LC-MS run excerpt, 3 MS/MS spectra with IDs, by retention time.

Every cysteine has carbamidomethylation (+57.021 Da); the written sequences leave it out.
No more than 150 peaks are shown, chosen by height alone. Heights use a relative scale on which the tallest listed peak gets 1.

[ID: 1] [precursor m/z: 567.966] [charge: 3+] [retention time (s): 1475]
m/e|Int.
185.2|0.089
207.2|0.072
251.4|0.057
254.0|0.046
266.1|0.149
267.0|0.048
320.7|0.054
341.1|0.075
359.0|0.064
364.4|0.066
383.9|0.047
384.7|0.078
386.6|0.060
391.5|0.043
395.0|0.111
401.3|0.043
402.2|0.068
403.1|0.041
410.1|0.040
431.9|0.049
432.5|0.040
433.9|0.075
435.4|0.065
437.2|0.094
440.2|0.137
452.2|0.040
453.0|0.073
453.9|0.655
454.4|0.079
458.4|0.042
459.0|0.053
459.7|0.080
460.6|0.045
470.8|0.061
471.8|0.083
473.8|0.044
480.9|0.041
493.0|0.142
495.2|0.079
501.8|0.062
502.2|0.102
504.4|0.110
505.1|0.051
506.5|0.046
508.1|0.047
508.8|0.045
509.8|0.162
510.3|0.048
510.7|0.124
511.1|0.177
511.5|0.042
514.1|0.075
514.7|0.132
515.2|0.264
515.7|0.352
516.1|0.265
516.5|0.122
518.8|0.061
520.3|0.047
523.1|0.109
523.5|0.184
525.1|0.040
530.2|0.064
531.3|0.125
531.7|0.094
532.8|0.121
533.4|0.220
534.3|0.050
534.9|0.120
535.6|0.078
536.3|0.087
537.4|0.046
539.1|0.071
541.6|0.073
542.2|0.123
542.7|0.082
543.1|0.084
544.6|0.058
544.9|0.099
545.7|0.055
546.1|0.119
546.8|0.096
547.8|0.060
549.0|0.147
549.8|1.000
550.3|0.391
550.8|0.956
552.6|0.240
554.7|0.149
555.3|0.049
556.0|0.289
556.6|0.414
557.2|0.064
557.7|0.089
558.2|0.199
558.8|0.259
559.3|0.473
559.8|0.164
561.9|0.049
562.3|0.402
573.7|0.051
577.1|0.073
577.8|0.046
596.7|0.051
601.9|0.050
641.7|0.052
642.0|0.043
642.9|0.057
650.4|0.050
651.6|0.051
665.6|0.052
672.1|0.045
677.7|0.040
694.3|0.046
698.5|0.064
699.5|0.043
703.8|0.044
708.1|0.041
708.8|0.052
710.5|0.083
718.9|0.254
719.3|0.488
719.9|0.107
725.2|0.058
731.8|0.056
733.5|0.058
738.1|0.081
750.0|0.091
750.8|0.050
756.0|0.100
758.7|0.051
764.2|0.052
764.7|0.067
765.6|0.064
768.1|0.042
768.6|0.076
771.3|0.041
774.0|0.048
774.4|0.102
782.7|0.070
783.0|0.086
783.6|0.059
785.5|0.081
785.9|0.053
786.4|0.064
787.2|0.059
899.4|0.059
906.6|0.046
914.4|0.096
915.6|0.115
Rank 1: HQHKQEEQQQLLR [90%]
Elemental formula: C71H116N26O23
Calculated mass: 1700.8707 Da
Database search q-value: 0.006
Ions assigned: 266.1 b2, 395.0 b6^2+, 401.3 y3, 523.5 b8^2+, 531.3 b4, 562.3 prec-H2O^3+, 719.3 y11^2+, 783.0 y12^2+, 785.5 y6, 914.4 y7

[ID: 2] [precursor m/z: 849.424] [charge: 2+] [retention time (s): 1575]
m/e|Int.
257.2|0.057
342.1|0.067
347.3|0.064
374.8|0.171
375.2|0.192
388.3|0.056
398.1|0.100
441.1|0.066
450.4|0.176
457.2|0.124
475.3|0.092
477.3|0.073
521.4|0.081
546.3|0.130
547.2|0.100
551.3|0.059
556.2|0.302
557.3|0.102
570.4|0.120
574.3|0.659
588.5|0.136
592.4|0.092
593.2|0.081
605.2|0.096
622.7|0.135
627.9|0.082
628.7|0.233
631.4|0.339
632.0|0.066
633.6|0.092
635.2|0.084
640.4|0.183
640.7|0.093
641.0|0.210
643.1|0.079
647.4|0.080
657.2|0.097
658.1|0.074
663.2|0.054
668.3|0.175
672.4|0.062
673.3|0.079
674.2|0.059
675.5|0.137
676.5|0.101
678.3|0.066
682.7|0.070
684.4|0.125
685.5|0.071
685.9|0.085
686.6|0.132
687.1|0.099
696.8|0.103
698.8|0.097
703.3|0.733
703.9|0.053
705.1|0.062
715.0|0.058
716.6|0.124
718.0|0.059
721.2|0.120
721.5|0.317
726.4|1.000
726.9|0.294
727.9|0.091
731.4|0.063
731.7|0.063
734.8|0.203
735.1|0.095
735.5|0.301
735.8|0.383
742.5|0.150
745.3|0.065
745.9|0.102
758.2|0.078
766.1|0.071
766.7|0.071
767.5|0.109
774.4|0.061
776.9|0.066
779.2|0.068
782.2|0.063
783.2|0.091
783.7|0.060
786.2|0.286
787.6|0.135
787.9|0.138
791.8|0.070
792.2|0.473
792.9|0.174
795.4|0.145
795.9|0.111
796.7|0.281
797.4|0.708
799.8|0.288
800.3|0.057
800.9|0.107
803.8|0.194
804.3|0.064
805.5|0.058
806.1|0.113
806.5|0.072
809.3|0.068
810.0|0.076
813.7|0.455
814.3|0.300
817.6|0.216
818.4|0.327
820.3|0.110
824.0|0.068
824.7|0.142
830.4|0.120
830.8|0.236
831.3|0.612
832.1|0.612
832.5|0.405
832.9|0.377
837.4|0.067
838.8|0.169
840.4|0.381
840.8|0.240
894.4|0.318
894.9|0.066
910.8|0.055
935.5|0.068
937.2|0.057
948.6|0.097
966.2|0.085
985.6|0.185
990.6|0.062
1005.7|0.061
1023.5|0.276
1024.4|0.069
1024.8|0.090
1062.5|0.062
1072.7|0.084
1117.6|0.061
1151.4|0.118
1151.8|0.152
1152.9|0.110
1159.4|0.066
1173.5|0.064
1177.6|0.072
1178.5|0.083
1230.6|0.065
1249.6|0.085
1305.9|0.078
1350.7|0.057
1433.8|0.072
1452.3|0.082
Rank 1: VFGDQKEGSSAAATTTK [99%]
Elemental formula: C71H116N20O28
Calculated mass: 1696.8268 Da
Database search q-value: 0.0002
Ions assigned: 450.4 y4, 521.4 y5, 592.4 y6, 640.4 y13^2+, 647.4 a6, 657.2 b6-H2O, 663.2 y7, 675.5 b6 or b14^2+, 726.4 y15^2+, 786.2 b7-H2O, 804.3 b7, 837.4 y9, 840.4 prec-H2O^2+, 894.4 y10, 948.6 b9, 1023.5 y11, 1024.4 y11 13C, 1151.8 y12, 1152.9 y12 13C, 1159.4 b12-H2O, 1177.6 b12, 1230.6 b13-H2O

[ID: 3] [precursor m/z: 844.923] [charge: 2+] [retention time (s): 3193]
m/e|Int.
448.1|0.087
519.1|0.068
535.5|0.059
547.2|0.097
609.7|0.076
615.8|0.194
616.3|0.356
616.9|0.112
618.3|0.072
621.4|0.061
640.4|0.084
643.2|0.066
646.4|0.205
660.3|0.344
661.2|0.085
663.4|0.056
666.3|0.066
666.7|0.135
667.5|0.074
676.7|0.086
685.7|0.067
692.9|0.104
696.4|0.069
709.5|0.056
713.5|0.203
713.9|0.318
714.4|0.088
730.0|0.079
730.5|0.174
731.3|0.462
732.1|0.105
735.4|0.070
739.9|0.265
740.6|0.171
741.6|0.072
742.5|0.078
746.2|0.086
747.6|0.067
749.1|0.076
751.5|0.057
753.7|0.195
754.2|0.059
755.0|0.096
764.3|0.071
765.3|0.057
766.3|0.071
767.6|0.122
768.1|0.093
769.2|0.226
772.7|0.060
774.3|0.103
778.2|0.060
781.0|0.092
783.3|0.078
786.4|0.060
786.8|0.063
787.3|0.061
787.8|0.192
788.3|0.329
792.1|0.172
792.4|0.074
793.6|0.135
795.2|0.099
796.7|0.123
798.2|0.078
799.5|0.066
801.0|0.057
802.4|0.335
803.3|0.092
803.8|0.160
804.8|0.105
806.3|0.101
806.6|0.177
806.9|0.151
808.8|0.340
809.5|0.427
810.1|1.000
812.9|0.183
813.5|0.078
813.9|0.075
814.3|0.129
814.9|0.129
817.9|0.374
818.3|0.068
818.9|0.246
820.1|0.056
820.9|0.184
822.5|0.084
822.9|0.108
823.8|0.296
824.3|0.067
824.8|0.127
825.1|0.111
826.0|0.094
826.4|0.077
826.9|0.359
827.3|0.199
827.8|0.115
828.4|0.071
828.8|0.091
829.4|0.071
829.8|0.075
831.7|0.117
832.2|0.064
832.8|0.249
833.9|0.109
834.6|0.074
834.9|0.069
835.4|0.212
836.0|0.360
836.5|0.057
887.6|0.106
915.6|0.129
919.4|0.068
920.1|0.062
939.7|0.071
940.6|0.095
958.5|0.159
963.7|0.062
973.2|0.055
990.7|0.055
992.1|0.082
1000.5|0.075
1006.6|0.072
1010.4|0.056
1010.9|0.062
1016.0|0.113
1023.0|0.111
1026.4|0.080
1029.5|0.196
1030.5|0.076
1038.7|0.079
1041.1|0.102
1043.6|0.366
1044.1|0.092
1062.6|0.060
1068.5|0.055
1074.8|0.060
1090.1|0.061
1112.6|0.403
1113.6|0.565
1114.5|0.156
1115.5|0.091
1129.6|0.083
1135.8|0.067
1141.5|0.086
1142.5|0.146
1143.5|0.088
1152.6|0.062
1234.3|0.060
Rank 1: FDFHVQLAAPATSER [99%]
Elemental formula: C76H113N21O23
Calculated mass: 1687.8318 Da
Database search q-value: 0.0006
Ions assigned: 547.2 b4, 618.3 a5, 643.2 y6-NH3, 646.4 b5, 660.3 y6, 661.2 y6 13C, 713.9 y13^2+, 731.3 y7, 774.3 b6, 802.4 y8, 803.3 y8 13C, 836.0 prec-H2O^2+, 915.6 y9, 958.5 b8, 1029.5 b9, 1030.5 b9 13C, 1043.6 y10, 1142.5 y11, 1143.5 y11 13C

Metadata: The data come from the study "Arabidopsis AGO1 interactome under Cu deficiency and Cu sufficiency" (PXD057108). Origin (species): Arabidopsis thaliana. Conditions of this sample: strain: Col-0; material: seedlings; time: 12 days growth; extract: Strep-Tactin affinity purification of TST-AGO1 complexes. enzyme=trypsin. Spectra were acquired by CID fragmentation; the instrument was Orbitrap Fusion. The fragment scans are low resolution (about ±0.5 m/z).